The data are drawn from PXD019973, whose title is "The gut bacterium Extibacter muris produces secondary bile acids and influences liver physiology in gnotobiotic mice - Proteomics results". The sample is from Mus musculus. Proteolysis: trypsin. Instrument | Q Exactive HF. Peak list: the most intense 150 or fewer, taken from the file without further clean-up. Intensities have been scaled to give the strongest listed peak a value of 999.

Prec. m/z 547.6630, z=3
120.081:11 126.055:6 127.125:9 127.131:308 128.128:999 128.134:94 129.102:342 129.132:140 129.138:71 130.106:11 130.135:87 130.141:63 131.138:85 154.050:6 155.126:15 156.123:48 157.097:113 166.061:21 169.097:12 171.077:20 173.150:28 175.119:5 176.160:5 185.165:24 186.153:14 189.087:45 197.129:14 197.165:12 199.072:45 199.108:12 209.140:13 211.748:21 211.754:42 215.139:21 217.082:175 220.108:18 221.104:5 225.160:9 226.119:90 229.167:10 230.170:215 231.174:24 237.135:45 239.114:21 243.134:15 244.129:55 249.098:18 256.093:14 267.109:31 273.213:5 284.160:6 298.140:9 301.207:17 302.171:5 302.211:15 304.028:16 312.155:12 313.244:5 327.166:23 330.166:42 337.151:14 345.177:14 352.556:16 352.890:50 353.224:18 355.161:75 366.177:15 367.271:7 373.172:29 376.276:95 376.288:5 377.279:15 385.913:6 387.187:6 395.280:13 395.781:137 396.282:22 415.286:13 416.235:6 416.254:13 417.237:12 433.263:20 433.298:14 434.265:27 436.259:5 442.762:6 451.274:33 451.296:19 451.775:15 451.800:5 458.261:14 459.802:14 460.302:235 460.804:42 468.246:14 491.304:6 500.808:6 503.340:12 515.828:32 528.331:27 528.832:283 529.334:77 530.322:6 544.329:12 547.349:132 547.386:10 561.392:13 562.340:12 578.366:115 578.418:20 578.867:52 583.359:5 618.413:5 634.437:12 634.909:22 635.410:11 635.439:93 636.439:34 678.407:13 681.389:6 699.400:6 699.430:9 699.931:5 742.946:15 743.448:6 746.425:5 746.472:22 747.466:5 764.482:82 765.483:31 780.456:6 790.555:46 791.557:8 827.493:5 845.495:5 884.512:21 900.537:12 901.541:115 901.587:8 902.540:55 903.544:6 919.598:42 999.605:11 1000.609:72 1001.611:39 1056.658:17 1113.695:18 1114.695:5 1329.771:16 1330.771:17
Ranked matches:
  GVSEIVHEGK[+229.1629]K[+229.1629]: very high
Calculated monoisotopic mass: 1639.9663 Da; Cleavages seen: 9 of 10; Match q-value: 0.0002; Protein: Fatty acid-binding protein, liver (Fabp1, P12710); Taxon: Mus musculus; Order not shown by the fragments: G1-V2
Fragment assignments: {"376.276": "y1", "367.271": "y2++", "790.555": "y3", "395.781": "y3++", "919.598": "y4", "460.302": "y4++", "1056.658": "y5", "528.832": "y5++", "578.366": "y6++", "634.909": "y7++", "699.430": "y8++", "742.946": "y9++", "157.097": "b2", "244.129": "b3", "373.172": "b4", "901.587": "y4-H2O", "451.296": "y4-H2O++", "226.119": "b3-H2O", "355.161": "b4-H2O", "468.246": "b5-H2O", "345.177": "a4", "189.087": "int SE-CO", "199.072": "int SE-H2O", "209.140": "int VH-CO", "215.139": "int EI-CO", "217.082": "int SE", "237.135": "int VH", "239.114": "int HE-CO", "243.134": "int EI", "249.098": "int HE-H2O", "267.109": "int HE", "312.155": "int SEI-H2O", "330.166": "int SEI", "366.177": "int VHE", "415.286": "int GK[+229.1629]", "544.329": "int EGK[+229.1629]", "681.389": "int HEGK[+229.1629]", "230.170": "cleaved tag", "127.125": "tag reporter", "127.131": "tag reporter", "128.128": "tag reporter", "128.134": "tag reporter", "129.132": "tag reporter", "129.138": "tag reporter", "130.135": "tag reporter", "130.141": "tag reporter", "131.138": "tag reporter", "231.174": "cleaved tag M+1", "377.279": "y1 M+1", "396.282": "y3++ M+1", "451.800": "y4-H2O++ M+1", "460.804": "y4++ M+1", "529.334": "y5++ M+1", "578.867": "y6++ M+1", "635.410": "y7++ M+1", "699.931": "y8++ M+1", "743.448": "y9++ M+1", "791.557": "y3 M+1"}